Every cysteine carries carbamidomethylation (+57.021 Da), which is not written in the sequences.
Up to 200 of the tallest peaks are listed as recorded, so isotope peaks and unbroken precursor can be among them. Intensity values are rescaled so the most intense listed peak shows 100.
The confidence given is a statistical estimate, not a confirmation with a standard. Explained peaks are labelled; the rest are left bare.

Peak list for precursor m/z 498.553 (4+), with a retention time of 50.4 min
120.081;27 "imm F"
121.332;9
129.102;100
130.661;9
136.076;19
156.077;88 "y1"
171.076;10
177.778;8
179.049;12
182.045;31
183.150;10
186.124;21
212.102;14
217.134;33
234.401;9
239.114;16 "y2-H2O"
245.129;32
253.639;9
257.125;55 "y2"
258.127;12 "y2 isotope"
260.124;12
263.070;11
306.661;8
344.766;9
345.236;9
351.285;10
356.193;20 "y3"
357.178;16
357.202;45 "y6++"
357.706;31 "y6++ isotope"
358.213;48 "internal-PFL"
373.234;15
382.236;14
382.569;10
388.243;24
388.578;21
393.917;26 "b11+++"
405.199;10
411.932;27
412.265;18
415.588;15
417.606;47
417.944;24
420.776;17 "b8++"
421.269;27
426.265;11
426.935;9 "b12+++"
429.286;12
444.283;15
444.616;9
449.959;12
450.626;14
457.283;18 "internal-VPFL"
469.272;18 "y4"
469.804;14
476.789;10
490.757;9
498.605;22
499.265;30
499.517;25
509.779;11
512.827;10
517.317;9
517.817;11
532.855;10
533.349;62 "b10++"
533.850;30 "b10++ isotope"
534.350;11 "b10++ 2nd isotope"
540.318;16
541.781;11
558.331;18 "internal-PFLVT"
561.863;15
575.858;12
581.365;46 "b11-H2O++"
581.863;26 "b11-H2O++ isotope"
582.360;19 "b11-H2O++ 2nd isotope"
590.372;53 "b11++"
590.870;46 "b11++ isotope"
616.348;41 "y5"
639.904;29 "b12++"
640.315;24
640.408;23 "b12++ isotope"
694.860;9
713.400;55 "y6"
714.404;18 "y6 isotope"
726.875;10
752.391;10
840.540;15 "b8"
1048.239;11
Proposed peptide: KVKRVATGPKNVPFLVTH
Est. probability: 99%
Mods: none
Cleavages seen: 9 of 17
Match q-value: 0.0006
Source protein: 40S ribosomal protein S4 (LOC113495374, A0A7E5VNH5)
Location: 125-142
Precursor neutral mass: 1990.183 Da
Specificity: one end was not made by the enzyme

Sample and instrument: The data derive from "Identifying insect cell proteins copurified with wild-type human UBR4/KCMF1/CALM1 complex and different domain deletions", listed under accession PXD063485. Species sampled: Trichoplusia ni. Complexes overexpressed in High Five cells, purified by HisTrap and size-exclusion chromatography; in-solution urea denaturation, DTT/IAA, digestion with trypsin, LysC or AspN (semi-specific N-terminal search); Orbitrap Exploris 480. Conditions of this sample: strain: High Five cells; material: purified recombinant human UBR4/KCMF1/CALM1 complex with copurified insect proteins; extract: HisTrap affinity and size-exclusion purification. Proteins were cut into peptides with Asp-N. Measured on Orbitrap Exploris 480 (HCD).